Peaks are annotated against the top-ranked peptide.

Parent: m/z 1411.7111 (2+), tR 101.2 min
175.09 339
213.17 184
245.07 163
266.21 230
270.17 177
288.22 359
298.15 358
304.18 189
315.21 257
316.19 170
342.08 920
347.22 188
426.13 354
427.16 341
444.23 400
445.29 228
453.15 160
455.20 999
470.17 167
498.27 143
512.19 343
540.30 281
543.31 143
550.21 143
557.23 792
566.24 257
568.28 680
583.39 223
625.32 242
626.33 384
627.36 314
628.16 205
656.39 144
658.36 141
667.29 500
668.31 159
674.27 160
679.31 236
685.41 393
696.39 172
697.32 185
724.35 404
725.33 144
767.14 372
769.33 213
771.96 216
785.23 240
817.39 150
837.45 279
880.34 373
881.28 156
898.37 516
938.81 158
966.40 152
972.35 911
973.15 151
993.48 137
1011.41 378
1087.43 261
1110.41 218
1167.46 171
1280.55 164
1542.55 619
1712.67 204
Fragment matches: 175.09 [y1]; 288.22 [a2]; 298.15 [b2-H2O]; 347.22 [y3]; 426.13 [b3-H2O]; 444.23 [b3]; 540.30 [y5-NH3]; 557.23 [y5]; 656.39 [b5]; 667.29 [y12^2 or y6-H2O]; 685.41 [y6]; 767.14 [b6-H2O]; 771.96 [y14^2]; 785.23 [b6]; 880.34 [b7-H2O]; 898.37 [b7]; 972.35 [y9]; 973.15 [y9 13C]; 993.48 [b8-H2O]; 1011.41 [b8]; 1087.43 [y10]; 1110.41 [b9]; 1167.46 [b10]; 1280.55 [b11]; 1542.55 [y14]; 1712.67 [y16]
Leading candidate: EWQPDEIIVGLPLNMDGTEQPLTAR
Posterior probability: 99%
Modified residues: none | Molecular formula: C124H196N32O41S | Monoisotopic mass: 2821.3956 Da | Mass error: +4.3 ppm | Share of listed intensity explained: 48% | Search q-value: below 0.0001

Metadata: Organism(s): Salmonella phage SPN3US. Enzyme used for proteolysis: trypsin. The peptides were measured on Orbitrap Fusion Lumos. Fragments were measured at unit resolution, so match them within 0.5 m/z.